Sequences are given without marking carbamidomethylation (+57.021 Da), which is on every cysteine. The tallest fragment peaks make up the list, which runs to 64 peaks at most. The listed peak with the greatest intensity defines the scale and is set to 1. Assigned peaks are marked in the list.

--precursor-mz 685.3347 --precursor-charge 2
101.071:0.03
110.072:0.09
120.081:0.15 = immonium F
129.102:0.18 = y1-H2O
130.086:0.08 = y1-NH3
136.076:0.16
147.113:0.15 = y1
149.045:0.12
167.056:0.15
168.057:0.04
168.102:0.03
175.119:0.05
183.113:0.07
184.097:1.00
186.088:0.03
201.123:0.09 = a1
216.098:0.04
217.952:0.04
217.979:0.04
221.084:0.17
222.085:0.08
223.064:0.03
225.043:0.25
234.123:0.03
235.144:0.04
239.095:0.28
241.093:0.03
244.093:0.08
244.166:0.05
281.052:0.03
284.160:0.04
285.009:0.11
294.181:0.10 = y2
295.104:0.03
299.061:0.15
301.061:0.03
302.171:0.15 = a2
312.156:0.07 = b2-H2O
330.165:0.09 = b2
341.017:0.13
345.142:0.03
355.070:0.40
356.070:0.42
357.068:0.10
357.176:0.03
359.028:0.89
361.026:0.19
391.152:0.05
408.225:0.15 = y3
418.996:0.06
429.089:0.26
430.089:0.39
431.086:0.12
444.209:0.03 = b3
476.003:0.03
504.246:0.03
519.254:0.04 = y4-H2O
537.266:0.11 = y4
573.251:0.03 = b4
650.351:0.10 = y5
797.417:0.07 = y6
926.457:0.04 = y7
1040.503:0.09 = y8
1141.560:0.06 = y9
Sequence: K[Succinyl]TNEFLENFK (good)
Mods: succinylation on K1; Formula: C62H92N14O21; Monoisotopic mass: 1368.6561 Da; Cleavages seen: 9 of 9; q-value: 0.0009; Protein match: Protein NipSnap homolog 3B (Nipsnap3b, Q9CQE1); Protein positions: 48-57; Protein's organism: Mus musculus; Peptide ends: one end was not made by the enzyme; Order not fixed by the main ion series: none

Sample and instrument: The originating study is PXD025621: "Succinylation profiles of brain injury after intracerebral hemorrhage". Sample origin: Mus musculus. Recorded for this sample: strain: C57BL/6; material: brain tissue; treatment: sham (saline injection); time: 3 days after surgery; extract: succinyllysine-enriched peptides. enzyme=trypsin. Instrument: Q Exactive HF (fragmentation by HCD).